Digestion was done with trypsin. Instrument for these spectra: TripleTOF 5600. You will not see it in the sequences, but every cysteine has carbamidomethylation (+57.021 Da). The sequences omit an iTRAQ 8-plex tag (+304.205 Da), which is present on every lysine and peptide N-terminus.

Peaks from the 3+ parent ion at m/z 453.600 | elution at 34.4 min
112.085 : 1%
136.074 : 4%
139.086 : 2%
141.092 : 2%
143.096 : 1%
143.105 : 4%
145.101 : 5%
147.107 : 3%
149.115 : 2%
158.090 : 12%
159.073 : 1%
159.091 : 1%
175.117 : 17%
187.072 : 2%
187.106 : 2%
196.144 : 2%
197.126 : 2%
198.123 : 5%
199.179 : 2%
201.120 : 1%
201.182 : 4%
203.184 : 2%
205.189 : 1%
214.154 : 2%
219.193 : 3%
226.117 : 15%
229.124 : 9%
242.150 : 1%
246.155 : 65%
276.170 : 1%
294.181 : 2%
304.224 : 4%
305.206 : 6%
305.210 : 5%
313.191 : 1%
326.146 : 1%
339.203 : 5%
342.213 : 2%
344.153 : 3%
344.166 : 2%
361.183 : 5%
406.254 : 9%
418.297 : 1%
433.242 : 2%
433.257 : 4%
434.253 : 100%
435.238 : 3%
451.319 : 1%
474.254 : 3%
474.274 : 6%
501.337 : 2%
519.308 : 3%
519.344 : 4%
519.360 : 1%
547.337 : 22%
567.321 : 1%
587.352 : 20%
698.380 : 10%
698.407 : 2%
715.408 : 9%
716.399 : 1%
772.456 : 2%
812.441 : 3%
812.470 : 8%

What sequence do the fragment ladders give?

The precursor is at m/z 453.600, its charge is 3+, and its neutral mass is 1357.778 Da.

For the y series, read from the C-terminus and start from water plus a proton (19.018):
y1 175.117: +156.099 = R
y2 246.155: +71.038 = A
y3 361.183: +115.028 = D
y4 474.274: +113.091 = L/I
y5 587.352: +113.078 = L/I
y6 715.408: +128.056 = Q
y7 812.470: +97.062 = P
Gap between the last y ion and the whole peptide (MH+): 546.32 = a gap that may be E + L/I, or N + Q, after taking off the terminal +304.21 (this step gives no order)

b series (read from the N-terminus; start 1.007, a proton):
b1 434.253: +433.246 = E with the terminal +304.21
b2 547.337: +113.084 = L/I
b4 772.456: +225.119 = a gap that may be P + Q (this step gives no order)

Peptide matched to the spectrum: EIPQLLDAR, computed mass 1357.787 Da. The mass differences alone cannot distinguish L from I.

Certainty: confident
Assignments: b1 at 434.25 | y2 at 246.16 | b2 at 547.34 | y5 at 587.35 | y1 at 175.12 | int(PQ) at 226.12 | y1-NH3 at 158.09 | y6-NH3 at 698.38 | y4-NH3 2+ at 229.12 | y6 at 715.41 | a1 at 406.25 | y7 at 812.47 | y4 at 474.27 | y3 at 361.18 | int(PQ-CO) at 198.12 | int(IPQ) at 339.20 | a2 at 519.34 | y3-NH3 at 344.15 | int(DA) at 187.07 | int(QL-CO) at 214.15 | b4 at 772.46 | y5 2+ at 294.18 | int(QL) at 242.15 | immonium R-NH3 at 112.09